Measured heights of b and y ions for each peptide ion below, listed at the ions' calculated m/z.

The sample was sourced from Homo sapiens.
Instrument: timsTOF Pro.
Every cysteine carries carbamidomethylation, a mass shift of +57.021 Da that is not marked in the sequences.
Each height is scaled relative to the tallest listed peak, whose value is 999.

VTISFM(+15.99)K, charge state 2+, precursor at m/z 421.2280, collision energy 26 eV
294.148 <976> = y2;
441.217 <941> = y3;
528.249 <999> = y4;
641.333 <482> = y5;
695.343 <471> = b6;
742.380 <609> = y6

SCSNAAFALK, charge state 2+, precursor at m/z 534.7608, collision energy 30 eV
248.070 <389> = b2;
260.197 <999> = y2;
331.234 <716> = y3;
335.102 <681> = b3;
449.145 <186> = b4;
478.302 <592> = y4;
520.182 <371> = b5;
549.340 <283> = y5;
620.377 <424> = y6;
734.420 <248> = y7;
821.452 <601> = y8;
981.482 <274> = y9

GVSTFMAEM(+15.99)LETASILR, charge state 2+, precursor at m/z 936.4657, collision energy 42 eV
288.203 <677> = y2;
401.287 <644> = y3;
488.319 <666> = y4;
492.245 <376> = b5;
559.356 <698> = y5;
623.286 <559> = b6;
660.404 <999> = y6;
694.323 <118> = b7;
789.446 <440> = y7;
823.365 <612> = b8;
902.531 <430> = y8;
970.401 <559> = b9;
1049.566 <795> = y9;
1083.485 <279> = b10;
1178.609 <107> = y10;
1249.646 <118> = y11;
1380.686 <677> = y12;
1471.644 <118> = b14;
1527.755 <118> = y13

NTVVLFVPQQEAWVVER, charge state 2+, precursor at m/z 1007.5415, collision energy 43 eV
216.098 <290> = b2;
304.162 <99> = y2;
315.166 <395> = b3;
403.230 <134> = y3;
414.235 <900> = b4;
502.298 <223> = y4;
527.319 <439> = b5;
674.387 <999> = b6;
688.378 <169> = y5;
759.415 <150> = y6;
773.456 <360> = b7;
888.457 <80> = y7;
1016.516 <165> = y8;
1241.627 <220> = y10;
1255.668 <146> = b11;
1340.696 <32> = y11;
1487.764 <80> = y12

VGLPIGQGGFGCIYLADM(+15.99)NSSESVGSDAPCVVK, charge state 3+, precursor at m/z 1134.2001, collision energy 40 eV
246.181 <514> = y2;
345.250 <815> = y3;
480.318 <999> = b5;
505.280 <466> = y4;
537.340 <941> = b6;
602.333 <611> = y5;
665.398 <427> = b7;
673.370 <495> = y6;
722.420 <126> = b8;
768.354 <640> = y15++;
788.397 <407> = y7;
875.429 <824> = y8;
899.385 <398> = y17++;
926.509 <466> = b10;
932.451 <699> = y9;
934.904 <388> = y18++;
983.531 <727> = b11;
991.446 <572> = y19++;
1031.519 <359> = y10;
1118.551 <242> = y11;
1129.519 <359> = y21++;
1143.562 <252> = b12;
1238.045 <630> = y23++;
1247.594 <601> = y12;
1256.646 <882> = b13;
1311.580 <621> = y24++;
1419.709 <310> = b14;
1461.141 <213> = y28++

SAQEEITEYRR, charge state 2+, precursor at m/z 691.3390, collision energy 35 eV
331.220 <623> = y2;
416.178 <999> = b4;
494.283 <311> = y3;
545.220 <408> = b5;
623.326 <440> = y4;
658.304 <473> = b6;
724.374 <129> = y5;
759.352 <226> = b7;
837.458 <655> = y6;
888.395 <440> = b8;
966.500 <290> = y7;
1051.458 <483> = b9;
1095.543 <344> = y8;
1207.559 <129> = b10